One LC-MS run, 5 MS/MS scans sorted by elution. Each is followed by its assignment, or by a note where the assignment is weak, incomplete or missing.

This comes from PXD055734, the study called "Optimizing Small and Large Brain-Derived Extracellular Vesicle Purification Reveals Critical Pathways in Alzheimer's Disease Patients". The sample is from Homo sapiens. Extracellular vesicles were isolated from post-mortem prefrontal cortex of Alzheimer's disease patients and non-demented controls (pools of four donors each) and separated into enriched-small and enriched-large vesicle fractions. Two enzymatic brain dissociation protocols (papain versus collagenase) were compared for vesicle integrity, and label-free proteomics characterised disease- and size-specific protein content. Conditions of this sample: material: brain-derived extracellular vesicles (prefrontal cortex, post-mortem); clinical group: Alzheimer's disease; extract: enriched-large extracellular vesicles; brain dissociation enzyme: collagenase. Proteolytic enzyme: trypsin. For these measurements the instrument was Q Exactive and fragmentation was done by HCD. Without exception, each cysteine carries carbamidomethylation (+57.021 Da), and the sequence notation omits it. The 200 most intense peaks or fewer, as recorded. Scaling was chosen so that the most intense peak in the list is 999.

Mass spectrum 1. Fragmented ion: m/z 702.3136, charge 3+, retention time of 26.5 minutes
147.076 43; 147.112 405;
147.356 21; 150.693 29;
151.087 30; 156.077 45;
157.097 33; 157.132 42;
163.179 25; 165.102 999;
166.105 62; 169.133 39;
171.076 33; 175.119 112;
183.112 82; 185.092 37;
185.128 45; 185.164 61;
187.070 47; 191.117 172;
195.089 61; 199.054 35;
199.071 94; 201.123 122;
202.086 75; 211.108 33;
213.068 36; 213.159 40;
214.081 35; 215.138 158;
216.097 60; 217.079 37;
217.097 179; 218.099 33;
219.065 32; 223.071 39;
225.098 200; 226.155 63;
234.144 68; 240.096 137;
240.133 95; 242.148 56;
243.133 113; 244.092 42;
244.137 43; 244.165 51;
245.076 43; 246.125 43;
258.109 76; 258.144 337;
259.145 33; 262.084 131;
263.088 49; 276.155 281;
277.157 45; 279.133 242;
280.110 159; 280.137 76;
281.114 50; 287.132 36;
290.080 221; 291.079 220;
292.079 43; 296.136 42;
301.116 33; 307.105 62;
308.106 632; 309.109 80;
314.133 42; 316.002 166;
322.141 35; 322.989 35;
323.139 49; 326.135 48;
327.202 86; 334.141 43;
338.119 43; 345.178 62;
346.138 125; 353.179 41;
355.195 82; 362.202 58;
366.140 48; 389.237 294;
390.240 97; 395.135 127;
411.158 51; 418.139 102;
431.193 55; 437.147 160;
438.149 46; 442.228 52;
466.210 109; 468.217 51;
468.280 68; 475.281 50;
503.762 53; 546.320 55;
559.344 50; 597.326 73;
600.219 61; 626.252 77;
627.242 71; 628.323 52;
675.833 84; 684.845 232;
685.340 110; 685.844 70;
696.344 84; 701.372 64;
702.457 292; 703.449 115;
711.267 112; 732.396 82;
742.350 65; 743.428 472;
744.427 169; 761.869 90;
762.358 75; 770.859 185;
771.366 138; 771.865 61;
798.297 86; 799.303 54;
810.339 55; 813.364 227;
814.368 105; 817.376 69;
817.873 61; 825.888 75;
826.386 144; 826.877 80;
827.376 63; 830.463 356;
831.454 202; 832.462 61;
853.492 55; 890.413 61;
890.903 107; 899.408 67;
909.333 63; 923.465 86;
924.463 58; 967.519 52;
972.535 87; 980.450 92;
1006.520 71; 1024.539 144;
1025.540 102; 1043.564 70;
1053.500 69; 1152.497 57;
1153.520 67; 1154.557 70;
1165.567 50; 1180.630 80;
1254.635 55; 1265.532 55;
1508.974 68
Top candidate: FCEQGDGGTEGHSPSGILEK [0.99]
Mass error: +1.1 ppm; Intensity explained: 37%; Cleavage: one end was not made by the enzyme
Labelled peaks: 147.11 (y_1) | 216.10 (internal GGT) | 258.14 (y_2-H2O) | 259.15 (y_2-H2O isotope) | 276.16 (y_2) | 277.16 (y_2 isotope) | 280.11 (a_2) | 281.11 (a_2 isotope) | 301.12 (internal QGD) | 308.11 (b_2) | 309.11 (b_2 isotope) | 355.20 (internal PSGI) | 389.24 (y_3) | 390.24 (y_3 isotope) | 411.16 (internal EGHS) | 418.14 (internal CEQ) | 437.15 (b_3) | 438.15 (b_3 isotope) | 468.28 (internal PSGIL) | 503.76 (y_10-H2O²⁺) | 559.34 (y_5) | 597.33 (internal PSGILE) | 675.83 (y_14-H2O²⁺) | 684.85 (y_14²⁺) | 742.35 (y_15²⁺) | 743.43 (y_7) | 744.43 (y_7 isotope) | 762.36 (y_16-NH3²⁺) | 770.86 (y_16²⁺) | 771.37 (y_16²⁺ isotope) | 771.87 (y_16²⁺ 2nd isotope) | 825.89 (y_17-H2O²⁺) | 826.39 (y_17-NH3²⁺) | 830.46 (y_8) | 890.41 (y_18-H2O²⁺) | 890.90 (y_18-NH3²⁺) | 899.41 (y_18²⁺) | 967.52 (y_9) | 1006.52 (y_10-H2O) | 1024.54 (y_10) | 1025.54 (y_10 isotope) | 1254.64 (y_12)

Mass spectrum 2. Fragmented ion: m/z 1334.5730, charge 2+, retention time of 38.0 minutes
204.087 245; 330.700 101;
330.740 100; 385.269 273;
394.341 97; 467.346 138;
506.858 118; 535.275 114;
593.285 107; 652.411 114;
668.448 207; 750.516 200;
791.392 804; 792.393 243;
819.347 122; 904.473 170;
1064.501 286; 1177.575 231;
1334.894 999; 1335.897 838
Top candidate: GTNPCSVNNGDCSQLCLPTSETTR [0.60] or anything else [0.40]
Labelled peaks: 593.29 (y_5) | 791.39 (y_7) | 792.39 (y_7 isotope) | 904.47 (y_8) | 1064.50 (y_9) | 1177.58 (y_10)

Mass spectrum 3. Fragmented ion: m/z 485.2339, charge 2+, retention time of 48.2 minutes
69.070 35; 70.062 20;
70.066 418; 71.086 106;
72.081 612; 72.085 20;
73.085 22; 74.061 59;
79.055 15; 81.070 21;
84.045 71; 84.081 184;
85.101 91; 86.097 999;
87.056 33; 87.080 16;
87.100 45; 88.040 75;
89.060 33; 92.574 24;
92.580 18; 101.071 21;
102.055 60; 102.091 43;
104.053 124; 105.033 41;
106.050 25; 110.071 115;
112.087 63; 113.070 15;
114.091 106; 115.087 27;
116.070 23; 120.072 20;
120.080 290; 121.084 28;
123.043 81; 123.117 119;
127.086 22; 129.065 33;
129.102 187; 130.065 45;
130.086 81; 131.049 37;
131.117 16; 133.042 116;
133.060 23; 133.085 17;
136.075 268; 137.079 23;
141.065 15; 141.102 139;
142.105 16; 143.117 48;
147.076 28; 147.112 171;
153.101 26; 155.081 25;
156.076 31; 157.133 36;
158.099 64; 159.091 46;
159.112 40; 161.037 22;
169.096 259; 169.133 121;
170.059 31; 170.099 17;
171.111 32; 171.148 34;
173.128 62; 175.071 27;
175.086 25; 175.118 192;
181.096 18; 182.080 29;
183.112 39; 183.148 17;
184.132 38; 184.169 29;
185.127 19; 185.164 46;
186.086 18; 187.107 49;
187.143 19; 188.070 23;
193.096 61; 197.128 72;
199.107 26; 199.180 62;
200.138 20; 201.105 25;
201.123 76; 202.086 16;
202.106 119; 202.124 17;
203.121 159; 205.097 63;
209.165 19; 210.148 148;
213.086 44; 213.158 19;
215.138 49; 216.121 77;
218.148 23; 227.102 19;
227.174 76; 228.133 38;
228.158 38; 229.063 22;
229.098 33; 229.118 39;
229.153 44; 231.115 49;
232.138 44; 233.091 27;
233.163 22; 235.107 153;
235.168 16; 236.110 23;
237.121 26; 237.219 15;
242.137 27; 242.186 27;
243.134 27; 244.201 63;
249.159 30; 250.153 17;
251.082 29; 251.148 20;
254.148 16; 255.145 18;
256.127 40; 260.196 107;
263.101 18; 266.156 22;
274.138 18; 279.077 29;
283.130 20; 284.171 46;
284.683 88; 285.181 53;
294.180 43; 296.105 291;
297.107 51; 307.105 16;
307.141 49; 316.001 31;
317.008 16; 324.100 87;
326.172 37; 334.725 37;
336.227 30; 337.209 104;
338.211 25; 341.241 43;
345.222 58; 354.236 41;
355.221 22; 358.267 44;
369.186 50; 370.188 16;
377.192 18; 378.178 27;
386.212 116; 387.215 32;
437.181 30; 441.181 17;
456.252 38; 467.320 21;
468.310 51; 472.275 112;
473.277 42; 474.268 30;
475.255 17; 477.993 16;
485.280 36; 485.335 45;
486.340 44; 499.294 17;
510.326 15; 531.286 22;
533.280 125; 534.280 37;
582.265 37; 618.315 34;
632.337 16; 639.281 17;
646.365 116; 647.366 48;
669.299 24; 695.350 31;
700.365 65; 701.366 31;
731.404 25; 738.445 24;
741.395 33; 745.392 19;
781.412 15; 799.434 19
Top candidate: CYIFPGGR [0.60] or anything else [0.40]
Labelled peaks: 70.07 (imm(P)) | 86.10 (imm(L/I)) | 87.10 (imm(L/I) isotope) | 112.09 (imm(R-NH3)) | 120.08 (imm(F)) | 121.08 (imm(F) isotope) | 133.04 (a_1) | 136.08 (imm(Y)) | 137.08 (imm(Y) isotope) | 175.12 (y_1) | 232.14 (y_2) | 296.11 (a_2) | 297.11 (a_2 isotope) | 324.10 (b_2) | 369.19 (y_4-NH3) | 370.19 (y_4-NH3 isotope) | 386.21 (y_4) | 387.22 (y_4 isotope) | 437.18 (b_3) | 533.28 (y_5) | 534.28 (y_5 isotope) | 646.37 (y_6) | 647.37 (y_6 isotope)

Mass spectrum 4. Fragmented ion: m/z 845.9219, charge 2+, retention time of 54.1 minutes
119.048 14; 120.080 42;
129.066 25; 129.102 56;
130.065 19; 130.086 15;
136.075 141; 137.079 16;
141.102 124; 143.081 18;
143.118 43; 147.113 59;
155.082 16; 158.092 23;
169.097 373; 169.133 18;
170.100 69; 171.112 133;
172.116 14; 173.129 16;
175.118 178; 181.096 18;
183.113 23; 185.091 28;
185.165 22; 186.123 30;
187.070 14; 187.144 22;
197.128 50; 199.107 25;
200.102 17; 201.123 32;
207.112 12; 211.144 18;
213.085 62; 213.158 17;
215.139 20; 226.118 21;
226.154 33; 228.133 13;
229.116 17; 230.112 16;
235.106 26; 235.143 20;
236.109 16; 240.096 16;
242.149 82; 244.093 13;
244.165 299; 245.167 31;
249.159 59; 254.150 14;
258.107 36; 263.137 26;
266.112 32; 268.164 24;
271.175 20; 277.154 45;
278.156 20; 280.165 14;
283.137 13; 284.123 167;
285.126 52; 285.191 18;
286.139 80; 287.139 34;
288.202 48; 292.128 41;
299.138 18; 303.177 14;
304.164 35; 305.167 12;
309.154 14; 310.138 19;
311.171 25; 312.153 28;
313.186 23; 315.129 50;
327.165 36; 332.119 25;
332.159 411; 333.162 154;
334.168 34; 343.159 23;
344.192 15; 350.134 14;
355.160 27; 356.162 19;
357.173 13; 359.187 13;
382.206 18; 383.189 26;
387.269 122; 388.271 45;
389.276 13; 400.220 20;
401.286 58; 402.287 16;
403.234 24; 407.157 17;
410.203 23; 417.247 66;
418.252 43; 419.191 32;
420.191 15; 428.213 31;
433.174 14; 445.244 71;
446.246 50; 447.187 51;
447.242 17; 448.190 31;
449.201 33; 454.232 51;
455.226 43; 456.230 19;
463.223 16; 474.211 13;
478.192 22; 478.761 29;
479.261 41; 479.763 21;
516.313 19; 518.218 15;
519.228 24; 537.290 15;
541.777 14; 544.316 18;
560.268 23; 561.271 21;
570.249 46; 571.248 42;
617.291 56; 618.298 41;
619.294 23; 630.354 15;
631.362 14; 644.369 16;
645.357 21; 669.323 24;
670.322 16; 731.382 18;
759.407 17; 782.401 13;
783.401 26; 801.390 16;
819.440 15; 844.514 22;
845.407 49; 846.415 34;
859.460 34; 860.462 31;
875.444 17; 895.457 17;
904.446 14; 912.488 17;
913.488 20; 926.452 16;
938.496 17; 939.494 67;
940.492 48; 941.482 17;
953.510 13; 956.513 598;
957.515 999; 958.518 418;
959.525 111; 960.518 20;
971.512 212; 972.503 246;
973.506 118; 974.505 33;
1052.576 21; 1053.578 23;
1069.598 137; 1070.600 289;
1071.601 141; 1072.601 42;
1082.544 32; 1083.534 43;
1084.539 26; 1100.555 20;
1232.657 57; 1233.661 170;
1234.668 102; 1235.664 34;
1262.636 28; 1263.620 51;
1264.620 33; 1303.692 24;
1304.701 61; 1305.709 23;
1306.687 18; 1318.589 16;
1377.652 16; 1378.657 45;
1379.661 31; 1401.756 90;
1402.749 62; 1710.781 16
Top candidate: IGAADYQPTEQ(deam)DILR [0.95] or IGAADYQ(deam)PTEQDILR [0.05]
Mass error: +4.9 ppm; Intensity explained: 15%
Labelled peaks (top candidate): 136.08 (imm(Y)) | 137.08 (imm(Y) isotope) | 143.12 (a_2) | 158.09 (y_1-NH3) | 171.11 (b_2) | 172.12 (b_2 isotope) | 175.12 (y_1) | 242.15 (b_3) | 271.18 (y_2-NH3) | 285.19 (a_4) | 288.20 (y_2) | 313.19 (b_4) | 400.22 (a_5) | 401.29 (y_3) | 402.29 (y_3 isotope) | 410.20 (b_5-H2O) | 428.21 (b_5) | 516.31 (y_4) | 541.78 (y_9-H2O²⁺) | 645.36 (y_5) | 875.44 (y_7) | 972.50 (y_8) | 973.51 (y_8 isotope) | 974.51 (y_8 2nd isotope) | 1082.54 (y_9-H2O) | 1083.53 (y_9-NH3) | 1084.54 (y_9-NH3 isotope) | 1100.56 (y_9) | 1263.62 (y_10) | 1264.62 (y_10 isotope) | 1378.66 (y_11) | 1379.66 (y_11 isotope)

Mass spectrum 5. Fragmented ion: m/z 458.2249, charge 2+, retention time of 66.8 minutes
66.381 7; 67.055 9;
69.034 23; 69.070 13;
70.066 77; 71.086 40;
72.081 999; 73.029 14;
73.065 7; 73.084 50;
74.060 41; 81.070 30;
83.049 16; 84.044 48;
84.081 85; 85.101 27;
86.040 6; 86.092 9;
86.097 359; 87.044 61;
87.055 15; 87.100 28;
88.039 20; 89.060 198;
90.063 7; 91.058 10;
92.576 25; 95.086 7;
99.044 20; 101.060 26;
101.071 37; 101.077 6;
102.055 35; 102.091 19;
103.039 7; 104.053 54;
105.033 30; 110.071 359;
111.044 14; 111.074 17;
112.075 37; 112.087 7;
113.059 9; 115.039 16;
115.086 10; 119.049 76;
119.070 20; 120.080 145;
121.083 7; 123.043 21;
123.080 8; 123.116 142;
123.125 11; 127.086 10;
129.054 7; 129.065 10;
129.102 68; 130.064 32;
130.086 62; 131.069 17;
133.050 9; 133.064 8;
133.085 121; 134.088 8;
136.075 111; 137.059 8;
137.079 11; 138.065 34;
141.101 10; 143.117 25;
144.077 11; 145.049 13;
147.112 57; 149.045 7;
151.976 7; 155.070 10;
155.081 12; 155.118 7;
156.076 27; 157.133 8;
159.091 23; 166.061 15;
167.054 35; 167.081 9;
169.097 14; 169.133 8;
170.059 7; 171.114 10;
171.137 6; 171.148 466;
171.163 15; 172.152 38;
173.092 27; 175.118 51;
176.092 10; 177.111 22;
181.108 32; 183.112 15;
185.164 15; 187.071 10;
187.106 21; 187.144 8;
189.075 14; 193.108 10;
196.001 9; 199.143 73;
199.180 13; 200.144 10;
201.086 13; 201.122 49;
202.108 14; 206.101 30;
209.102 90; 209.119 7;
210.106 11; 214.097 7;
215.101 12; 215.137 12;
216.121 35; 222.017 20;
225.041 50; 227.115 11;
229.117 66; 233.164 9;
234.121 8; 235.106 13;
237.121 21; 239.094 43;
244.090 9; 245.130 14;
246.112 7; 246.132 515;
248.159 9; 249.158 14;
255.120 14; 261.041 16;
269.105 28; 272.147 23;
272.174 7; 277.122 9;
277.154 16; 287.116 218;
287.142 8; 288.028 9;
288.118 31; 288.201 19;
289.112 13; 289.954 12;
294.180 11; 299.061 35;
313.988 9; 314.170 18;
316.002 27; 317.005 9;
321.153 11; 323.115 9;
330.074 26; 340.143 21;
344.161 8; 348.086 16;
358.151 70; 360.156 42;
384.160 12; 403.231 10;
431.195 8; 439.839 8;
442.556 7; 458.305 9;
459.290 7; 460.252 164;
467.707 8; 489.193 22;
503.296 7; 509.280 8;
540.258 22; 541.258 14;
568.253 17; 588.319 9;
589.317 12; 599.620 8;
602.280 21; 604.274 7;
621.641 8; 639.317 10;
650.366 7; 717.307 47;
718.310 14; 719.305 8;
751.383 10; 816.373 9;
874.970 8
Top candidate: VVDLMAHM [0.55] or anything else [0.45]
Labelled peaks: 72.08 (imm(V)) | 73.08 (imm(V) isotope) | 86.10 (imm(L/I)) | 87.10 (imm(L/I) isotope) | 88.04 (imm(D)) | 104.05 (imm(M)) | 110.07 (imm(H)) | 111.07 (imm(H) isotope) | 171.15 (a_2) | 172.15 (a_2 isotope) | 181.11 (internal AH-CO) | 187.11 (internal VD-CO) | 199.14 (b_2) | 200.14 (b_2 isotope) | 201.12 (internal DL-CO) | 209.10 (internal AH) | 210.11 (internal AH isotope) | 215.10 (internal VD) | 229.12 (internal DL) | 245.13 (internal LM) | 269.11 (y_2-H2O) | 287.12 (y_2) | 288.12 (y_2 isotope) | 314.17 (b_3) | 340.14 (y_3-H2O) | 358.15 (y_3) | 360.16 (internal DLM) | 431.20 (internal DLMA) | 489.19 (y_4) | 602.28 (y_5) | 717.31 (y_6) | 718.31 (y_6 isotope) | 816.37 (y_7)